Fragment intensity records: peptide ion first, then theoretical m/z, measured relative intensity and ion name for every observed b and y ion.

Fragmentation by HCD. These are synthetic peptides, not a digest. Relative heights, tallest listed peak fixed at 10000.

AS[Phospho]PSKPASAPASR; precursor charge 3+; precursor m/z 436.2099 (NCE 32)
  175.119:700 [y1]
  215.624:7002 [y4++]
  239.043:900 [b2]
  251.143:200 [y5++]
  262.151:800 [y2]
  333.188:2200 [y3]
  378.704:1100 [y8++]
  430.241:10000 [y4]
  442.751:800 [y9++]
  486.267:300 [y10++]
  501.278:1000 [y5]
  534.793:400 [y11++]
  588.310:1600 [y6]
  659.347:800 [y7]
  756.400:9502 [y8]
  971.527:300 [y10]

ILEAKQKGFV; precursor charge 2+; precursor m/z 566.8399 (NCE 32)
  118.086:500 [y1]
  227.175:7402 [b2]
  265.155:1600 [y2]
  322.176:200 [y3]
  353.716:200 [y6++]
  356.218:1801 [b3]
  389.235:1600 [y7++]
  427.255:500 [b4]
  434.766:200 [b8++]
  450.271:2800 [y4]
  453.756:3000 [y8++]
  508.300:700 [b9++]
  510.298:8901 [y9++]
  555.350:300 [b5]
  578.330:2200 [y5]
  683.409:700 [b6]
  706.425:3101 [y6]
  777.462:5898 [y7]
  811.504:600 [b7]
  868.525:700 [b8]
  906.504:10000 [y8]
  1015.594:200 [b9]
  1019.588:2400 [y9]

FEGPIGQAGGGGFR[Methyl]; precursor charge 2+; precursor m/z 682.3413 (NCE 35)
  189.135:700 [y1]
  277.118:900 [b2]
  334.140:700 [b3]
  393.224:100 [y3]
  431.193:200 [b4]
  450.246:400 [y4]
  467.249:200 [y10++]
  507.267:1000 [y5]
  515.775:900 [y11++]
  544.277:400 [b5]
  564.289:4099 [y6]
  635.326:5098 [y7]
  763.385:2000 [y8]
  820.406:10000 [y9]
  933.490:1600 [y10]
  1030.543:800 [y11]
  1087.564:1801 [y12]
  1216.607:200 [y13]

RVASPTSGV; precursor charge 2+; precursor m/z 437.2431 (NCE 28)
  118.086:4800 [y1]
  175.108:7900 [y2]
  256.153:400 [b5++]
  262.140:3201 [y3]
  306.677:700 [b6++]
  327.214:600 [b3]
  363.187:200 [y4]
  378.704:300 [b8++]
  414.246:5601 [b4]
  460.240:900 [y5]
  511.299:200 [b5]
  547.272:200 [y6]
  612.346:8599 [b6]
  699.378:8901 [b7]
  756.400:10000 [b8]

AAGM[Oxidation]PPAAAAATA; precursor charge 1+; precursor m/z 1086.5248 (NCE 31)
  200.103:500 [b3]
  347.138:1200 [b4]
  444.191:700 [b5]
  541.244:400 [b6]
  612.281:1200 [b7]
  643.341:400 [y8]
  683.318:1600 [b8]
  740.394:10000 [y9]
  754.355:1200 [b9]
  825.392:1000 [b10]
  896.429:700 [b11]

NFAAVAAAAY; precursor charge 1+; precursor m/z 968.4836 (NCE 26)
  182.081:200 [y1]
  253.118:300 [y2]
  262.119:1801 [b2]
  324.155:200 [y3]
  333.156:3701 [b3]
  395.193:200 [y4]
  404.193:10000 [b4]
  466.230:500 [y5]
  503.261:5601 [b5]
  565.298:500 [y6]
  574.298:5200 [b6]
  636.335:200 [y7]
  645.336:6099 [b7]
  716.373:6099 [b8]
  787.410:2800 [b9]

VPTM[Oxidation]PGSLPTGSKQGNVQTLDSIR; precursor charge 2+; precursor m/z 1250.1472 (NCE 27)
  175.119:1493 [y1]
  375.235:6270 [y3]
  445.212:2388 [b4]
  490.262:746 [y4]
  603.346:746 [y5]
  686.318:1194 [b7]
  704.394:1045 [y6]
  799.402:3582 [b8]
  850.950:1045 [y16++]
  931.521:746 [y8]
  1028.045:10000 [y20++]
  1101.563:1194 [y21++]
  1102.585:1791 [y10]
  1152.087:895 [y22++]
  1200.613:2686 [y23++]
  1230.644:1493 [y11]
  1502.792:1194 [y14]
  1603.840:746 [y15]
  1667.842:1194 [b17]
  1700.893:7163 [y16]
  1813.977:746 [y17]

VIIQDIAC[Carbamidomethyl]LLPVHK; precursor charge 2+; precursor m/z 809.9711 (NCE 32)
  147.113:1000 [y1]
  213.160:6499 [b2]
  284.172:3201 [y2]
  326.244:1100 [b3]
  383.240:500 [y3]
  454.302:200 [b4]
  469.268:300 [y8++]
  480.293:10000 [y4]
  569.329:1500 [b5]
  593.377:1801 [y5]
  647.353:300 [y11++]
  682.413:300 [b6]
  703.895:500 [y12++]
  706.461:1000 [y6]
  753.451:300 [b7]
  866.492:2000 [y7]
  913.481:400 [b8]
  937.529:3999 [y8]
  1026.565:200 [b9]
  1050.613:1600 [y9]
  1165.640:3701 [y10]
  1293.698:1801 [y11]
  1406.782:1600 [y12]

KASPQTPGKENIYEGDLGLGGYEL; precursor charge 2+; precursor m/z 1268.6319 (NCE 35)
  200.139:2400 [b2]
  261.145:1100 [y2]
  287.171:4800 [b3]
  384.224:1100 [b4]
  424.208:900 [y3]
  512.283:2600 [b5]
  538.251:1100 [y5]
  613.330:10000 [b6]
  626.338:500 [b12++]
  651.335:1500 [y6]
  707.870:400 [b13++]
  708.356:1801 [y7]
  767.405:1300 [b8]
  772.391:600 [b14++]
  800.902:500 [b15++]
  821.440:1100 [y8]
  858.415:3999 [b16++]
  895.500:1000 [b9]
  914.957:800 [b17++]
  943.468:2000 [b18++]
  1000.010:800 [b19++]
  1024.542:1100 [b10]
  1028.521:400 [b20++]
  1057.032:600 [b21++]
  1138.585:1801 [b11]
  1203.085:500 [b23++]
  1204.584:500 [y23++]
  1251.669:2000 [b12]
  1414.733:600 [b13]